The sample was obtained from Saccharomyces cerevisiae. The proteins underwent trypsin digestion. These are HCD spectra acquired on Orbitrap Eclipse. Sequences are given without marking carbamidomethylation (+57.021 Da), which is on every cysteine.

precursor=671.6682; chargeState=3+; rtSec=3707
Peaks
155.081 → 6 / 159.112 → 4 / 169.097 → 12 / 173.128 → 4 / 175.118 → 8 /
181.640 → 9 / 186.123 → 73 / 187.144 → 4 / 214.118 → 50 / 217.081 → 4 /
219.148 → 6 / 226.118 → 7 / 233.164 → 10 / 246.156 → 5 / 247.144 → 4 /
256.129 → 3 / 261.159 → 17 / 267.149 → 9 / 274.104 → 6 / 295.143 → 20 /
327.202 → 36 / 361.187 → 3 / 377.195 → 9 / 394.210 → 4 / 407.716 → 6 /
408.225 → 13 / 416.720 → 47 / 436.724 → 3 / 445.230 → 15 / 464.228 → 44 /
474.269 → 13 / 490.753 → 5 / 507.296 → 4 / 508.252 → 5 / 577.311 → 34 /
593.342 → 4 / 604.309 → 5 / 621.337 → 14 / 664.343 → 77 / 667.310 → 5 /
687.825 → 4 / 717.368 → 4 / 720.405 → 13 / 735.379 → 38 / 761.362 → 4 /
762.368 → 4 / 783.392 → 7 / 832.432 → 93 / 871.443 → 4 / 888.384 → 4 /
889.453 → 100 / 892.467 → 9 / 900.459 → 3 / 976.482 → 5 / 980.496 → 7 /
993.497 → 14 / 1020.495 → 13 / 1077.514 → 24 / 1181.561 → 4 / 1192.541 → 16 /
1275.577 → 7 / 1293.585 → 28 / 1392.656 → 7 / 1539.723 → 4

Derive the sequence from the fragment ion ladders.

Since the precursor at m/z 671.6682 has charge 3+, its neutral mass is 2011.983 Da.

y ladder (C-terminus first), start = water + proton (19.018):
y1 175.118: +156.100 = R
y2 246.156: +71.038 = A
y3 377.195: +131.039 = M
y4 464.228: +87.033 = S
y5 577.311: +113.083 = L/I
y6 664.343: +87.032 = S
y7 735.379: +71.036 = A
y8 832.432: +97.053 = P
y9 889.453: +57.021 = G
y10 1020.495: +131.042 = M
y11 1077.514: +57.019 = G
y12 1192.541: +115.027 = D
y13 1293.585: +101.044 = T
y14 1392.656: +99.071 = V
y15 1539.723: +147.067 = F
Last y ion to MH+: 473.27 = a gap, left open

For the b series, read from the N-terminus and start from a proton (1.007):
b2 214.118: +213.111 = a gap that could be G + R, or N + V
b3 327.202: +113.084 = L/I
b4 474.269: +147.067 = F
b5 621.337: +147.068 = F
b6 720.405: +99.068 = V
b ion 993.497: +273.092 = a gap that could be S + W
b ion 1181.561: +188.064 = a gap that could be G + M, or S + T

Partial sequence: [gap 213.111]LFFVTDGMGPASLSMAR. Leu and Ile weigh the same, so both are written L.

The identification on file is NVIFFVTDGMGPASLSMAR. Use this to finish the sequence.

213.111 Da is NV, whose residues add up to 213.111.
The whole peptide comes to 2011.986 Da, against 2011.983 measured.

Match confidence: 0.99
Annotated peaks:
| m/z | ion |
|---|---|
| 155.081 | int GP |
| 169.097 | int PA |
| 175.118 | y1 |
| 186.123 | a2 |
| 214.118 | b2 |
| 217.081 | int TD |
| 219.148 | int FV-28 |
| 226.118 | int GPA |
| 233.164 | int IF-28 |
| 246.156 | y2 |
| 247.144 | int FV |
| 256.129 | int PAS |
| 261.159 | int IF |
| 267.149 | int FF-28 |
| 274.104 | int TDG |
| 295.143 | int FF |
| 327.202 | b3 |
| 377.195 | y3 |
| 394.210 | int FFV |
| 407.716 | y8-18^2+ |
| 408.225 | int IFF |
| 416.720 | y8^2+ |
| 445.230 | y9^2+ |
| 464.228 | y4 |
| 474.269 | b4 |
| 507.296 | int VIFF |
| 577.311 | y5 |
| 593.342 | a5 |
| 604.309 | b5-17 |
| 621.337 | b5 |
| 664.343 | y6 |
| 687.825 | y14-18^2+ |
| 717.368 | y7-18 |
| 720.405 | b6 |
| 735.379 | y7 |
| 761.362 | y15-18^2+ |
| 832.432 | y8 |
| 871.443 | y9-18 |
| 889.453 | y9 |
| 976.482 | b9-17 |
| 993.497 | b9 |
| 1020.495 | y10 |
| 1077.514 | y11 |
| 1181.561 | b11 |
| 1192.541 | y12 |
| 1275.577 | y13-18 |
| 1293.585 | y13 |
| 1392.656 | y14 |
| 1539.723 | y15 |